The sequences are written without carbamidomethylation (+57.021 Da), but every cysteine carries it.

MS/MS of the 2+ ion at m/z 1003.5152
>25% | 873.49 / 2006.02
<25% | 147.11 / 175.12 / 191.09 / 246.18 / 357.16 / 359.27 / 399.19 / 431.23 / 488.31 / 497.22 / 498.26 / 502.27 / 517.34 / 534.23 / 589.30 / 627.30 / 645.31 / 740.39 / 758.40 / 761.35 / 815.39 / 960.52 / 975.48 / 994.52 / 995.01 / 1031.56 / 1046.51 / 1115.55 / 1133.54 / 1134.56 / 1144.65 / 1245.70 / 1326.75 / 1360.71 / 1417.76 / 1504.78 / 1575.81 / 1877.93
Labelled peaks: y1 (147.11), y2 (246.18), int PMQ (357.16), y3 (359.27), b5 (431.23), b6 (502.27), y5 (517.34), b7 (589.30), b9 (761.35), b18-H2O 2+ (815.39), y8 (873.49), y9 (960.52), b11 (975.48), precursor-H2O 2+ (994.52), precursor-NH3 2+ (995.01), y10 (1031.56), b12 (1046.51), b13-H2O (1115.55), b13 (1133.54), y11 (1144.65), y12 (1245.70), y13 (1360.71), y14 (1417.76), y15 (1504.78), y16 (1575.81), y20 (1877.93), precursor (2006.02)
Interpretation: KSGSAASGDTLASPMQGTIVK
Match probability: 0.99
Molecular formula: C83H144N24O31S | Calculated mass: 2005.0150 Da | Precursor error: +0.4 ppm | Backbone bonds with an ion: 14 of 20 | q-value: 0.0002 | Neutral mass: 2005.016 Da

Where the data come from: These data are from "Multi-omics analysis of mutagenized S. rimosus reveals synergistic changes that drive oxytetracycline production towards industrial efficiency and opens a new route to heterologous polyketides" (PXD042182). Species sampled: Streptomyces rimosus subsp. rimosus. Recorded for this sample: material: cells. Peptides were generated by digestion with trypsin. Spectra from Q Exactive HF. Processing: isotope clusters collapsed and converted to charge 1; other peaks left as measured.